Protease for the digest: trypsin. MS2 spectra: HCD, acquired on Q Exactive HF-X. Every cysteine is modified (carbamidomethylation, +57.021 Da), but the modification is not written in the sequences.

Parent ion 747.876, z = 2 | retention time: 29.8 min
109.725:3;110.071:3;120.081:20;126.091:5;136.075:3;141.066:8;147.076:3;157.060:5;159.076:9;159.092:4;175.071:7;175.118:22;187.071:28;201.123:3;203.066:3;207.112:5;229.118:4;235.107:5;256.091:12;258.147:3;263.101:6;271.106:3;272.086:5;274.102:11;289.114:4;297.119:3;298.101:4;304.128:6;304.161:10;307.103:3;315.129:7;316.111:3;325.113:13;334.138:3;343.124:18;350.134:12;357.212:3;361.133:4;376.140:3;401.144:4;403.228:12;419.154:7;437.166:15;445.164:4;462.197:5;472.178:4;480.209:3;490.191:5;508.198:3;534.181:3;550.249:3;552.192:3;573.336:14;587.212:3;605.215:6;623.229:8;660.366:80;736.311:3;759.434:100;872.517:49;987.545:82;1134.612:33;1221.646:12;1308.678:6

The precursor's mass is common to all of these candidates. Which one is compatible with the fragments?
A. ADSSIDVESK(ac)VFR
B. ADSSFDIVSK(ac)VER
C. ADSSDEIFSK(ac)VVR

ADSSFDIVSK(ac)VER, candidate B.

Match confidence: 99%
Fragment ions:
120.081  imm F
126.091  imm K(ac)-NH3
147.076  SS-CO internal
157.060  SS-H2O internal
159.076  a2
175.071  SS internal
175.118  y1
187.071  b2
201.123  DI-CO internal
203.066  DS internal
207.112  SF-CO internal
229.118  DI internal
235.107  SF internal
256.091  b3-H2O
263.101  FD internal
274.102  b3
304.161  y2
343.124  b4-H2O
350.134  SFD internal
357.212  VSK(ac) internal
361.133  b4
403.228  y3
437.166  DSSF internal
480.209  a5
490.191  b5-H2O
508.198  b5
573.336  y4
605.215  b6-H2O
623.229  b6
660.366  y5
736.311  b7
759.434  y6
872.517  y7
987.545  y8
1134.612  y9
1221.646  y10
1308.678  y11